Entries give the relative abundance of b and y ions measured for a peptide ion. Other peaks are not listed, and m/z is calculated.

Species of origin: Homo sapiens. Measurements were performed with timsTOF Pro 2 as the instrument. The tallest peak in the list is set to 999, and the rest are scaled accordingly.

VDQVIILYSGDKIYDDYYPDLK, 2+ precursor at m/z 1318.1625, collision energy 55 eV
260.197 726 y2
442.230 509 b4
472.277 999 y4
555.314 182 b5
635.340 381 y5
668.398 182 b6
781.482 400 b7
798.403 200 y6
913.430 436 y7
1191.521 400 y9
1547.726 236 y12
1604.748 418 y13

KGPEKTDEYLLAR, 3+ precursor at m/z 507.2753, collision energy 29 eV
359.240 500 y3
412.219 583 b4
472.324 437 y4
554.803 687 y9++
635.388 999 y5
980.505 208 y8
1237.642 666 y10

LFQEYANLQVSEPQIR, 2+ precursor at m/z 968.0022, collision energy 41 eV
261.160 130 b2
389.218 420 b3
416.262 84 y3
513.314 999 y4
518.261 168 b4
642.357 389 y5
681.324 99 b5
729.389 640 y6
752.361 191 b6
828.457 496 y7
866.404 191 b7
956.516 519 y8
979.488 846 b8
1069.600 427 y9
1107.547 92 b9
1183.643 404 y10
1206.615 92 b10
1254.680 572 y11
1293.647 351 b11
1417.743 397 y12
1422.690 305 b12
1546.786 76 y13
1674.845 76 y14

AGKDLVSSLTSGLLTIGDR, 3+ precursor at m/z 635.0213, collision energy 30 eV
290.146 61 y2
337.695 47 y6++
347.167 299 y3
372.188 85 b4
379.706 131 b8++
422.748 133 y8++
436.248 150 b9++
460.251 163 y4
466.264 57 y9++
485.272 182 b5
486.772 165 b10++
516.788 97 y10++
530.288 42 b11++
561.299 999 y5
573.330 133 y11++
584.340 199 b6
615.340 104 b13++
616.846 85 y12++
671.372 125 b7
671.882 61 b14++
674.383 489 y6
722.406 53 b15++
758.404 203 b8
766.438 30 y15++
787.467 186 y7
844.489 425 y8
871.488 133 b9
931.521 174 y9
1032.568 138 y10
1059.568 49 b11
1116.589 144 b12
1229.674 78 b13
1232.684 23 y12
1319.717 61 y13
1342.758 25 b14

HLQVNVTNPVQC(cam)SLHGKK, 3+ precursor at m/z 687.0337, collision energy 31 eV
251.150 470 b2
296.664 282 b5++
332.229 123 y3
346.198 529 b6++
379.209 511 b3
396.722 535 b7++
453.743 335 b8++
469.288 147 y4
478.277 576 b4
479.250 323 y8++
502.270 241 b9++
528.785 217 y9++
577.311 999 y10++
582.372 288 y5
592.320 405 b5
634.332 511 y11++
669.404 65 y6
684.856 59 y12++
691.389 429 b6
792.436 141 b7
829.435 288 y7
840.946 135 y15++
864.436 65 b15++
904.975 159 y16++
906.479 376 b8
956.994 141 b17++
957.493 529 y8
961.517 170 y17++
1056.562 470 y9
1153.615 317 y10
1267.658 341 y11

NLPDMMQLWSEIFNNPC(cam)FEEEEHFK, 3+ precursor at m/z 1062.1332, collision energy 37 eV
228.134 189 b2
325.187 452 b3
571.254 452 b5
676.285 942 y10++
702.295 923 b6
830.354 207 b7
863.862 999 y13++
947.411 641 y7
984.925 189 y15++
1028.441 396 y16++
1121.481 189 y17++
1129.517 603 b9
1178.023 811 y18++
1307.573 471 y20++
1351.562 452 y10
1373.093 396 y21++
1479.133 716 y23++

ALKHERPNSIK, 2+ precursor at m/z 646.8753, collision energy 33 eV
313.223 999 b3
558.325 683 y5
980.527 473 y8
1108.622 175 y9
1146.638 175 b10

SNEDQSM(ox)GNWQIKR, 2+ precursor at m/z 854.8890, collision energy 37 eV
303.214 999 y2
331.125 394 b3
544.357 289 y4
574.210 579 b5
730.436 605 y5
901.500 565 y7
1048.536 355 y8
1135.568 408 y9
1165.422 145 b10
1263.626 762 y10
1293.480 276 b11

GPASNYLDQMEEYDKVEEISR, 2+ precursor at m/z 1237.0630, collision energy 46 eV
633.320 226 y5
703.341 999 b7
818.368 207 b8
975.511 829 y8
1138.574 434 y9

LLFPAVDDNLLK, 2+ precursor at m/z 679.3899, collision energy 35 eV
227.175 999 b2
373.281 935 y3
487.324 346 y4
602.351 320 y5
717.378 448 y6
816.446 333 y7
887.483 282 y8
984.536 692 y9
1131.604 717 y10

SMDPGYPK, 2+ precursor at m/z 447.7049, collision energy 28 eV
219.080 264 b2
244.166 354 y2
334.107 77 b3
407.229 197 y3
431.159 135 b4
464.250 271 y4
561.303 999 y5
676.330 174 y6